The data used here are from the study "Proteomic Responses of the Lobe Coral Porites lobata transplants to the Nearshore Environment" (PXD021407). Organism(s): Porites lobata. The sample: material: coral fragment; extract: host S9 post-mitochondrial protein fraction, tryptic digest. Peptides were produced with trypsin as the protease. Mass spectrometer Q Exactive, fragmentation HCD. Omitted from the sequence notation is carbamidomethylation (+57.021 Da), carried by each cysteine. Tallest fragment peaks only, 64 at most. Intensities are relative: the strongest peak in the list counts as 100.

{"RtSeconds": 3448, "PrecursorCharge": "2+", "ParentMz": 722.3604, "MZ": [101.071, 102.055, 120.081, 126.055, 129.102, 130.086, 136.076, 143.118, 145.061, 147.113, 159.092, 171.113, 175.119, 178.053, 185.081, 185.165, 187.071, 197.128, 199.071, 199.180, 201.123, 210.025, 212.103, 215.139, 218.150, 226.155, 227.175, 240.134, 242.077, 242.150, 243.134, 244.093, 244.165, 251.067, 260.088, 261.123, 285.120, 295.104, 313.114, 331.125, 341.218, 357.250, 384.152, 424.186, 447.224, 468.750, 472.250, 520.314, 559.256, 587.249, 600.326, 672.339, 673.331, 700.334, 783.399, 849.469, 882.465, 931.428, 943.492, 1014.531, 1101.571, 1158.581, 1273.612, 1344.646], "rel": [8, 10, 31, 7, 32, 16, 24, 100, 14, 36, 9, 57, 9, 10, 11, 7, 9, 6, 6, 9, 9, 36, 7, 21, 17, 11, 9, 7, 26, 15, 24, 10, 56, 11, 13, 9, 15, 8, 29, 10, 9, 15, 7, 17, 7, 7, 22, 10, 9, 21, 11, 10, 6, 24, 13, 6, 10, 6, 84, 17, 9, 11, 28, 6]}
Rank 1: VAN[Deamidated]GSAPYYYLPK
ID confidence: secure, 99%
Mods: deamidation on N3; Elemental formula: C69H98N14O20; Precursor error: -1.3 ppm; From protein: malate synthase (PLOB_00011250, A0ABN8NE46)
Annotation: 147.113 y1 | 244.165 y2 | 357.250 y3 | 520.314 y4 | 943.492 y7 | 472.250 y7(2+) | 1014.531 y8 | 1101.571 y9 | 1158.581 y10 | 1273.612 y11 | 1344.646 y12 | 171.113 b2 | 129.102 y1-H2O | 130.086 y1-NH3 | 226.155 y2-H2O | 143.118 a2 | 145.061 int GS | 187.071 int AN[Deamidated] | 242.077 int N[Deamidated]GS-H2O | 244.093 int AN[Deamidated]G | 260.088 int N[Deamidated]GS | 261.123 int PY | 331.125 int AN[Deamidated]GS | 424.186 int PYY | 587.249 int PYYY | 700.334 int PYYYL | 136.076 imm. Y